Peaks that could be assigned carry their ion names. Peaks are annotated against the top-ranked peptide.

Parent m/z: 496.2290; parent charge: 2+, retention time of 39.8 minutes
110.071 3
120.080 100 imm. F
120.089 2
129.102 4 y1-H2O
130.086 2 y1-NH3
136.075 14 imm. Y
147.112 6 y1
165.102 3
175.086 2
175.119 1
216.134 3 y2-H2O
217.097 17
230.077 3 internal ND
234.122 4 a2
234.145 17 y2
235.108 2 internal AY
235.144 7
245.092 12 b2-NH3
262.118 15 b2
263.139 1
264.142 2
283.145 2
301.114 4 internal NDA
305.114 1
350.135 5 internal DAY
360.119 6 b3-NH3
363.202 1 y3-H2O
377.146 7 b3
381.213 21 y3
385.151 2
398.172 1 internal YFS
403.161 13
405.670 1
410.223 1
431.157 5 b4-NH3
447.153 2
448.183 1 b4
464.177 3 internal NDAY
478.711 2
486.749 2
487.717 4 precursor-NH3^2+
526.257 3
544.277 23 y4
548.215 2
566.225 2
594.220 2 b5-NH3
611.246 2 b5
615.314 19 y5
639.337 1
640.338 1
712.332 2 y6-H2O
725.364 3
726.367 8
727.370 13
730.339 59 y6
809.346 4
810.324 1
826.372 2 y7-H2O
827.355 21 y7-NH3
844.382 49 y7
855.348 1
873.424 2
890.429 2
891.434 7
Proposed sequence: FNDAYFSK
Reliability: 99%
Mods: none
Theoretical neutral mass: 990.4447 Da
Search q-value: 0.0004
Observed mass: 990.443 Da

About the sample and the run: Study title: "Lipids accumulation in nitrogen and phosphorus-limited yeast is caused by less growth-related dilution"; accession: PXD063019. The study's record names Yarrowia lipolytica and Rhodotorula toruloides. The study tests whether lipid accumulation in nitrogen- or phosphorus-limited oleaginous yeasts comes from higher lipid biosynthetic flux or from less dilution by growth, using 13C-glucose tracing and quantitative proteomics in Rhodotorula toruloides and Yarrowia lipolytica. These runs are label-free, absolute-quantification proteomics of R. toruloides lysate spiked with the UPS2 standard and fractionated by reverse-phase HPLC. enzyme=trypsin. Fragmentation was carried out by HCD.